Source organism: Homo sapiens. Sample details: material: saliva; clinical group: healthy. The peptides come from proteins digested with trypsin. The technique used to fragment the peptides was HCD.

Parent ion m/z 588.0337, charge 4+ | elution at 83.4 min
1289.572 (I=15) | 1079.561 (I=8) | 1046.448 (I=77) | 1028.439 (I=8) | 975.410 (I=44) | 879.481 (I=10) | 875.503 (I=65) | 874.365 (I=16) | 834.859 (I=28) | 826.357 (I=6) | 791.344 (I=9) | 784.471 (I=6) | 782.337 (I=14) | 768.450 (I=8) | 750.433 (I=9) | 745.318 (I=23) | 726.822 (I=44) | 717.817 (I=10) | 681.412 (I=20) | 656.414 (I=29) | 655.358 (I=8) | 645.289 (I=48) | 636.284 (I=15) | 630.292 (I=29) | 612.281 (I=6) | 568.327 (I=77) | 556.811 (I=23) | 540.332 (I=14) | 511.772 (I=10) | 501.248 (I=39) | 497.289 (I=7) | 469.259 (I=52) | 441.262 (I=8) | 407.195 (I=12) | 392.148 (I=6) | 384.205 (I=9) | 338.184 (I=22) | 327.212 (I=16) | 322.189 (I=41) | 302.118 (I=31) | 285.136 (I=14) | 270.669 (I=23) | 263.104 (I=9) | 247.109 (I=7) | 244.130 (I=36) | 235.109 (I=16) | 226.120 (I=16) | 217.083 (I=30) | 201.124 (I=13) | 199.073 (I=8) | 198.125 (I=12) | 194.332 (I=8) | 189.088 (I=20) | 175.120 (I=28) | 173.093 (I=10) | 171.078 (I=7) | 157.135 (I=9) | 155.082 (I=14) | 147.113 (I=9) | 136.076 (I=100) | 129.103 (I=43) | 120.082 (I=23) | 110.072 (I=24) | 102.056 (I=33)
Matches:
- ALHFVISEYN[+0.9840]KATEDEYYR, very high
Mods: deamidation on N10
Chemical formula: C107H153N25O35
Calculated mass: 2348.0961 Da
Error: +4.1 ppm
Explained intensity: 75%
Bond coverage: 15 of 18
Precursor neutral mass: 2348.106 Da
Residues whose order the peaks leave open: A1-H3, N10-K11
Marked peaks: y1 +R = 175.120, y2 +Y = 338.184, y3 +Y = 501.248, y4 +E = 630.292, y5 +D = 745.318, y6 +E = 874.365, y7 +T = 975.410, y8 +A = 1046.448, y10 +N[+0.9840]K = 1289.572, y10^2 = 645.289, y11^2 +Y = 726.822, y12^2 +E = 791.344, y13^2 +S = 834.859, b3 +ALH = 322.189, b4 +F = 469.259, b5 +V = 568.327, b6 +I = 681.412, b7 +S = 768.450, y4-H2O = 612.281, y8-H2O = 1028.439, y10-H2O^2 = 636.284, y11-H2O^2 = 717.817, y12-H2O^2 = 782.337, b7-H2O = 750.433, b8-H2O = 879.481, a2 = 157.135, a4 = 441.262, a5 = 540.332, int(AT-H2O) = 155.082, int(AT) = 173.093, int(SE-CO) = 189.088, int(SE-H2O) = 199.073, int(IS) = 201.124, int(SE) = 217.083, int(N[+0.9840]K) = 244.130, int(HF) = 285.136, int(HFV) = 384.205, int(YN[+0.9840]K) = 407.195, int(LHFV) = 497.289, immonium E = 102.056, immonium H = 110.072, immonium F = 120.082, immonium Y = 136.076